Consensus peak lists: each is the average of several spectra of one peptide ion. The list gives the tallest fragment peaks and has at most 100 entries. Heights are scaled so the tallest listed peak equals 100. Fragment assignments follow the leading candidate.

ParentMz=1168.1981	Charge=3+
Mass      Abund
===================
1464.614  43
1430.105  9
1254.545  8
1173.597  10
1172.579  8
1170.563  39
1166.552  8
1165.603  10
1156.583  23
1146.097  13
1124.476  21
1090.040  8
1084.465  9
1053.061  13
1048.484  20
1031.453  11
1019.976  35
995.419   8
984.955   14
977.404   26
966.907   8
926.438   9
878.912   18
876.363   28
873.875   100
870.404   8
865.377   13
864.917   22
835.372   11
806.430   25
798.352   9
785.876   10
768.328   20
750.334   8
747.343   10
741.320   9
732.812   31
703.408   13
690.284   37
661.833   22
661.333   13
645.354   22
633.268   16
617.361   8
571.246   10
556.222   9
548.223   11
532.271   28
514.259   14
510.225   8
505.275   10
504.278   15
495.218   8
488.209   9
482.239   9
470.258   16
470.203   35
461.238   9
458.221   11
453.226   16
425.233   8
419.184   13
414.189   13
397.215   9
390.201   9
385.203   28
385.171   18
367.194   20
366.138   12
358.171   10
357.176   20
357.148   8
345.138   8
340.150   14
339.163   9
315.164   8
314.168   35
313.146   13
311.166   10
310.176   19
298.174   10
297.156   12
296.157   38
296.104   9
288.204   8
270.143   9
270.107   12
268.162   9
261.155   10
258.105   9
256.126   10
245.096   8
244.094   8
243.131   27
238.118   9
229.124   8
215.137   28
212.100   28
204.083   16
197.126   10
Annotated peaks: y2 +YK at 310.176; y3 +C(cam) at 470.203; y4 +Y at 633.268; y5 +G at 690.284; y6 +W at 876.363; y7 +T at 977.404; y8 +F at 1124.476; y12 at 1464.614; y12 2+ at 732.812; y13 2+ +A at 768.328; y15 2+ +PN at 873.875; y16 2+ +W at 966.907; y17 2+ +G at 995.419; b2 +EL at 243.131; b3 +A at 314.168; b4 +A at 385.203; b5 +F at 532.271; b6 +L at 645.354; b16 2+ at 785.876; b17 2+ +W at 878.912; b20 2+ +PNA at 1019.976; b3-H2O at 296.157; b4-H2O at 367.194; b5-H2O at 514.259; b17-NH3 2+ at 870.404; a2 at 215.137; a5 at 504.278; a6 at 617.361; internal PN at 212.100; internal DGA at 244.094; internal FL at 261.155; internal PDG at 270.107; internal PDGAF at 488.209; internal PNAPD at 495.218; b3-H2O 13C at 297.156; a5 13C at 505.275
Assignment: ELAAFLGQTGHETTGGWPNAPDGAFTWGYC(cam)YK
Reliability: confident, 99%
PTMs: carbamidomethylation on C30; Bond coverage: 17 of 31

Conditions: Derived from Zea mays. Frag. method: CID.